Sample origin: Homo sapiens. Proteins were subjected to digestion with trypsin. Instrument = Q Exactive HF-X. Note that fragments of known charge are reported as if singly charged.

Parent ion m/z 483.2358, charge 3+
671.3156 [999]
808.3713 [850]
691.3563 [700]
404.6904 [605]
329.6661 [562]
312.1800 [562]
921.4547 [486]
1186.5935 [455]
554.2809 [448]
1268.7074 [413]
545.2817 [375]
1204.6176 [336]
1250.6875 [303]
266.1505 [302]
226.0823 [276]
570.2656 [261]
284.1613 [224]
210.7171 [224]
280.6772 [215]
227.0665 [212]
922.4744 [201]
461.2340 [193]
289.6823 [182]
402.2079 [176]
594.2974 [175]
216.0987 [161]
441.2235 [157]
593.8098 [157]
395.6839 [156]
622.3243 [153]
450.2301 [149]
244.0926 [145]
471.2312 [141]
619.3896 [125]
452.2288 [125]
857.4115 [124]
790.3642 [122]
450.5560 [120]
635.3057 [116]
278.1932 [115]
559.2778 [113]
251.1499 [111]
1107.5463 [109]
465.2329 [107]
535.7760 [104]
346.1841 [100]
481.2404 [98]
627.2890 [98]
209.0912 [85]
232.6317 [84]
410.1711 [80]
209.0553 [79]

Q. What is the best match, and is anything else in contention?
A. QDPSVLHTEEMR(+6.02) (confidence 99%)

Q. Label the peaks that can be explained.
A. {"216.10": "a2", "226.08": "b2-H2O", "227.07": "b2-NH3", "244.09": "b2", "251.15": "LH internal", "266.15": "PSV-H2O internal", "284.16": "PSV internal", "312.18": "y2", "395.68": "y6-H2O^2+", "402.21": "y10^3+", "404.69": "y6^2+", "410.17": "b4-H2O", "441.22": "y3", "452.23": "y7-H2O^2+", "461.23": "y7^2+", "481.24": "LHTE internal", "545.28": "y9-H2O^2+", "554.28": "y9^2+", "570.27": "y4", "593.81": "y10-H2O^2+", "594.30": "y10-NH3^2+", "622.32": "b6-H2O", "671.32": "y5", "790.36": "y6-H2O", "808.37": "y6", "921.45": "y7", "1107.55": "y9", "1186.59": "y10-H2O", "1204.62": "y10"}